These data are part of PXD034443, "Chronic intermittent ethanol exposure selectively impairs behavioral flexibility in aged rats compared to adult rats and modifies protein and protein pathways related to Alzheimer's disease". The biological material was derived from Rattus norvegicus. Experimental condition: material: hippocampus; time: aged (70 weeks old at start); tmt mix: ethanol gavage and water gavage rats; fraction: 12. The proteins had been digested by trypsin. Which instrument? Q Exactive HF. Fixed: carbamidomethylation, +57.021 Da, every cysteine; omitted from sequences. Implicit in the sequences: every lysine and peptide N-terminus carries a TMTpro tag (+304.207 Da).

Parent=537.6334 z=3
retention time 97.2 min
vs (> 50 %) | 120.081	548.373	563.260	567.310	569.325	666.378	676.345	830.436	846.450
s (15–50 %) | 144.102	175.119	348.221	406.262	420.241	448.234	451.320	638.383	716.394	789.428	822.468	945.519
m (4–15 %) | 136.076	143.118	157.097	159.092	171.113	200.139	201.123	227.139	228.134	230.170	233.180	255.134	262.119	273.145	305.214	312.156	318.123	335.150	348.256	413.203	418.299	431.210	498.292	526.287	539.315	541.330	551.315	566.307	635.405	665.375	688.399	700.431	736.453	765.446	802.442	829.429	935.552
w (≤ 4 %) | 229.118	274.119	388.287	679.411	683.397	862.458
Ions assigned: {"175.12": "y1", "335.15": "y2", "448.23": "y3", "563.26": "y4", "676.35": "y5", "789.43": "y6", "846.45": "y7", "945.52": "y8", "420.24": "b1", "567.31": "b2", "666.38": "b3", "765.45": "b4", "822.47": "b5", "935.55": "b6", "318.12": "y2-17", "431.21": "y3-17", "829.43": "y7-17", "539.32": "a2", "638.38": "a3", "143.12": "internal GL-28", "157.10": "internal VG", "171.11": "internal GL", "201.12": "internal LD-28", "229.12": "internal LD", "120.08": "immonium F", "305.21": "intact tag"}
Peptide matches:
* DFVVGLLDLCR - confident
Calculated mass: 1609.8823 Da
Precursor error: -2.4 ppm
Explained intensity: 58%
Bonds covered: 10 of 10
Measured neutral mass: 1609.878 Da
Residues whose order the peaks leave open: none